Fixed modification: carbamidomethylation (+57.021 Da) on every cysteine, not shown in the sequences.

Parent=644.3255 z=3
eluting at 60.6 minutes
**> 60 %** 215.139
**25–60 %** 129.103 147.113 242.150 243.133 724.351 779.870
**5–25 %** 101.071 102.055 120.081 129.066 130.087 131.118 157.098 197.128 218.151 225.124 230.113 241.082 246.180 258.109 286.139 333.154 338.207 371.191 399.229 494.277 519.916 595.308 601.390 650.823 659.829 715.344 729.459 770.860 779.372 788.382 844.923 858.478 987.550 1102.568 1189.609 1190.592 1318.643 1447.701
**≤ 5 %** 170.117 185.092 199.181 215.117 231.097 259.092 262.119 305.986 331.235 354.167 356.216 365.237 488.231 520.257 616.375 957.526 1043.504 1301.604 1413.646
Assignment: EILQEESDEELRELAK (99%)
Monoisotopic mass: 1929.9531 Da
Error: +0.8 ppm
Matched intensity: 75%
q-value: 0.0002
From protein: Peptide chain release factor 1 (prfA, Q180Y2)
Residues: 63-78
Protein's organism: Clostridioides difficile
Order taken from the database: E1-I2, R12-E13
Fragment matches: imm Q 101.071; a1 102.055; y1-H2O 129.103; y1-NH3 130.087; y1 147.113; a2 215.139; y2 218.151; b2-H2O 225.124; QE-CO internal 230.113; EE-CO internal 231.097; EE-H2O internal 241.082; LQ internal 242.150; b2 243.133; QE internal 258.109; EE internal 259.092; y3 331.235; b3-H2O 338.207; b3 356.216; y6²⁺ 365.237; LQE internal 371.191; y8²⁺ 494.277; y10²⁺ 595.308; y5 616.375; y11-H2O²⁺ 650.823; y11²⁺ 659.829; y12-H2O²⁺ 715.344; y12²⁺ 724.351; y6 729.459; y13-H2O²⁺ 779.372; y13-NH3²⁺ 779.870; y13²⁺ 788.382; y14²⁺ 844.923; y8 987.550; y9 1102.568; y10 1189.609; y11 1318.643; y12 1447.701

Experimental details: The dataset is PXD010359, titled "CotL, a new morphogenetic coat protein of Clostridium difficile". Organism: Clostridioides difficile 630. Sample conditions: strain: 630; material: spores; extract: total spore proteins, urea 8 M. Enzyme: trypsin. Recorded with HCD fragmentation (instrument: Q Exactive HF).